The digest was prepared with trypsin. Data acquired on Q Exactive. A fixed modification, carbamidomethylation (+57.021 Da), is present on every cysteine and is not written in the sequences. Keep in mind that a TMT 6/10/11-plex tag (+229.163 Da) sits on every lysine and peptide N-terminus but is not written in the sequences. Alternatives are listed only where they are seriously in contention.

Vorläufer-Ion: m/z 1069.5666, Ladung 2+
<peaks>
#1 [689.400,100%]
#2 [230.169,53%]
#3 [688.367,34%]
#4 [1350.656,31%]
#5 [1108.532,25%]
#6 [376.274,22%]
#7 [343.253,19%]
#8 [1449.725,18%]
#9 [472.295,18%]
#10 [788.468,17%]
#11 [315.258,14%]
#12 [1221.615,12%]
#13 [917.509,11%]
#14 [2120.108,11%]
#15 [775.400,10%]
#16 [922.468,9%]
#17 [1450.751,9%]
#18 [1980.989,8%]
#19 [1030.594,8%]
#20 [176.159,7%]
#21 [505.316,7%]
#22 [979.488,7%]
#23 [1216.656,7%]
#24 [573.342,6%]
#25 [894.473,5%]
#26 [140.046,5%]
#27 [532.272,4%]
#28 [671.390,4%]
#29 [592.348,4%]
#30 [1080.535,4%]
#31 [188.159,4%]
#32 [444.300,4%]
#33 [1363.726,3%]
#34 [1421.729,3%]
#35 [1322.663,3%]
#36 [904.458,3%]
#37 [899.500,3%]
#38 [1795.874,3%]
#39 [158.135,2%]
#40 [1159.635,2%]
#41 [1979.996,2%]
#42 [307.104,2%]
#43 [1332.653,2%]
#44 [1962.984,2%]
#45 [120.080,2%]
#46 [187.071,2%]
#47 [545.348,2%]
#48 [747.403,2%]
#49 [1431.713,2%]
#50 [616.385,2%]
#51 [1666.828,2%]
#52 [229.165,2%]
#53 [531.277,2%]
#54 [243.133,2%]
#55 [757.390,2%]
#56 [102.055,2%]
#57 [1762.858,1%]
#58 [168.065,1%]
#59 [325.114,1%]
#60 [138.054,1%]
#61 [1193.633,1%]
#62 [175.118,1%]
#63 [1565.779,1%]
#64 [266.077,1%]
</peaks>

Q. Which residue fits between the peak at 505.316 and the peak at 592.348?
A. The residue mass of serine (S) is 87.032, which matches the gap of 87.032.

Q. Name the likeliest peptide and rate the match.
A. IETDSFGEIEVPSEK - secure, 99%

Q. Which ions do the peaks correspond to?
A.
y1	376.274
y2	505.316
y3	592.348
y4	689.400
y5	788.468
y6	917.509
y7	1030.594
y8	1159.635
y9	1216.656
y10	1363.726
y11	1450.751
y12	1565.779
y13	1666.828
y14	1795.874
b1	343.253
b2	472.295
b3	573.342
b4	688.367
b5	775.400
b6	922.468
b7	979.488
b8	1108.532
b9	1221.615
b10	1350.656
b11	1449.725
b14	1762.858
y4-H2O	671.390
y6-H2O	899.500
b5-H2O	757.390
b6-H2O	904.458
b10-H2O	1332.653
b11-H2O	1431.713
a1	315.258
a2	444.300
a3	545.348
a5	747.403
a6	894.473
a8	1080.535
a10	1322.663
a11	1421.729
int GE	187.071
int EI	243.133
immonium E	102.055
immonium F	120.080
whole tag	230.169

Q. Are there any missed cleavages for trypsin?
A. Zero.

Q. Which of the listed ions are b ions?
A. b1, b2, b3, b4, b5, b6, b7, b8, b9, b10, b11 and b14.